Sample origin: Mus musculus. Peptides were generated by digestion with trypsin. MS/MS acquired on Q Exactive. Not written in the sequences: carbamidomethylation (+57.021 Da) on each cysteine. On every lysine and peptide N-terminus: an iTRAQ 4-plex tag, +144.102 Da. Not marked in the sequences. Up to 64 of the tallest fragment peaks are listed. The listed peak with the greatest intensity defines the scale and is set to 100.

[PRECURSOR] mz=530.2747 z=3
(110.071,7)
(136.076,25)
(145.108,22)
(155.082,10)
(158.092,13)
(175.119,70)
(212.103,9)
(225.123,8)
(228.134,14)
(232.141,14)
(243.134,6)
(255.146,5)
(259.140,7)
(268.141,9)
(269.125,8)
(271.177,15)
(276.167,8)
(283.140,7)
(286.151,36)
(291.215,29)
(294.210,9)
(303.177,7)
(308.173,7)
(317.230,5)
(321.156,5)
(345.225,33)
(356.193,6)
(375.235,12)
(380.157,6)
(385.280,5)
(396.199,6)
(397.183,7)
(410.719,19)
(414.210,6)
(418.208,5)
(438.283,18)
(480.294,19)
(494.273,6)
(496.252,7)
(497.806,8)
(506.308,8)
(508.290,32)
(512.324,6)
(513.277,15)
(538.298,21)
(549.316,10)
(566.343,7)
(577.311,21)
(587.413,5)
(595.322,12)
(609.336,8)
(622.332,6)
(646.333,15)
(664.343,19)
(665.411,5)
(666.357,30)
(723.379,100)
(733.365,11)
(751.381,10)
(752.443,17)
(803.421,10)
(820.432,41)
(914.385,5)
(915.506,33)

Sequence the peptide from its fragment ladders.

The neutral mass is 1587.802 Da for the 3+ precursor at m/z 530.2747.

y fragments, read from the C-terminus, starting with one water and one proton (19.018):
y1 175.119: +156.101 = R
y2 276.167: +101.048 = T
y3 375.235: +99.068 = V
y4 538.298: +163.063 = Y
y5 609.336: +71.038 = A
y6 666.357: +57.021 = G
y7 723.379: +57.022 = G
y8 820.432: +97.053 = P
Subtracting the last y ion from MH+: 768.38 = a stretch that the mass alone does not identify

b ladder as read from the N-terminus, with a proton (1.007) as the base:
b1 232.141: +231.134 = S with the terminal +144.10
b2 345.225: +113.084 = L/I
b3 508.290: +163.065 = Y
b4 595.322: +87.032 = S

From b 595.322, y 820.432 and the neutral mass: 174.06 = perhaps S + S

That gives SLYS(174.06 Da)PGGAYVTR; these steps do not settle the rest. I and L are not distinguished.

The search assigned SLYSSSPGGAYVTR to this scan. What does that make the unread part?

SS accounts for the 174.06 gap (calc. 174.064).
The peptide's calculated mass is 1587.801 Da.

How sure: 99%
Peak annotations: y1 at 175.119, y2 at 276.167, y3 at 375.235, y4 at 538.298, y5 at 609.336, y6 at 666.357, y7 at 723.379, y8 at 820.432, y8²⁺ at 410.719, b1 at 232.141, b2 at 345.225, b3 at 508.290, b4 at 595.322, y1-NH3 at 158.092, y2-NH3 at 259.140, b4-H2O at 577.311, b5-H2O at 664.343, b6-H2O at 751.381, a2 at 317.230, a3 at 480.294, int PG at 155.082, int PGG at 212.103, int PGGA at 283.140, imm. Y at 136.076, cleaved tag at 145.108